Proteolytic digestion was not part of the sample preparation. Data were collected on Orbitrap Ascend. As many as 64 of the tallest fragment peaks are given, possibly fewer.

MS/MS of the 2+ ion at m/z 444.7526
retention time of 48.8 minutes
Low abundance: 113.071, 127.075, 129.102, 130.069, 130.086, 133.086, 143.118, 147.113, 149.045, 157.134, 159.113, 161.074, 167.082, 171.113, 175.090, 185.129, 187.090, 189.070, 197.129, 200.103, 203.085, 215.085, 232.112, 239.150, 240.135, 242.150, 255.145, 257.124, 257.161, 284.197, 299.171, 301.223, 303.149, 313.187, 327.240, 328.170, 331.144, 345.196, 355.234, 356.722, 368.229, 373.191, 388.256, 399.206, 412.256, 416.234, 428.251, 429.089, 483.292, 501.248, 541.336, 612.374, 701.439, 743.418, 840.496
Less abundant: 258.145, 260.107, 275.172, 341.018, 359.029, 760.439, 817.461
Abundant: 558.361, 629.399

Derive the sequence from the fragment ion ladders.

In neutral form, the 2+ precursor at m/z 444.7526 has a mass of 887.491 Da.

Beginning at water plus a proton (19.018), read the y ions from the C-terminus:
y1 147.113: +128.095 = K
y2 275.172: +128.059 = Q
y3 388.256: +113.084 = L/I
y5 558.361: +170.105 = maybe A + V, or G + L/I; order not shown
y6 629.399: +71.038 = A
y7 760.439: +131.040 = M
y8 817.461: +57.022 = G
Remaining mass between the last y ion and MH+: 71.04 = A

b ladder (N-terminus first), start = proton (1.007):
b? 260.107: +259.100 = maybe C + R, or M + Q; order not shown
b? 331.144: +71.037 = A
b? 501.248: +170.104 = maybe A + V, or G + L/I; order not shown
Gap from the last b ion to MH+ - H2O: 369.24 = a stretch of undetermined residues

Combined: AGMA(170.104 Da)LQK. These steps give only the mass of each gap. L is written for L/I.

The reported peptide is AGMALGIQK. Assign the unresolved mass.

- LG: calculated 170.106, observed 170.104
Calculated mass 887.490 Da; observed 887.491 Da.

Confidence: 99%
Peak assignments: 147.113 -> y1, 275.172 -> y2, 388.256 -> y3, 558.361 -> y5, 629.399 -> y6, 760.439 -> y7, 817.461 -> y8, 260.107 -> b3, 331.144 -> b4, 501.248 -> b6, 129.102 -> y1-H2O, 130.086 -> y1-NH3, 257.161 -> y2-H2O, 258.145 -> y2-NH3, 428.251 -> y4-NH3, 541.336 -> y5-NH3, 612.374 -> y6-NH3, 743.418 -> y7-NH3, 232.112 -> a3, 303.149 -> a4, 143.118 -> int LG-CO, 157.134 -> int AL-CO, 161.074 -> int GM-CO, 171.113 -> int LG, 175.090 -> int MA-CO, 185.129 -> int AL, 189.070 -> int GM, 203.085 -> int MA, 242.150 -> int IQ, 284.197 -> int LGI, 299.171 -> int GIQ, 355.234 -> int ALGI, 373.191 -> int GMAL, 412.256 -> int LGIQ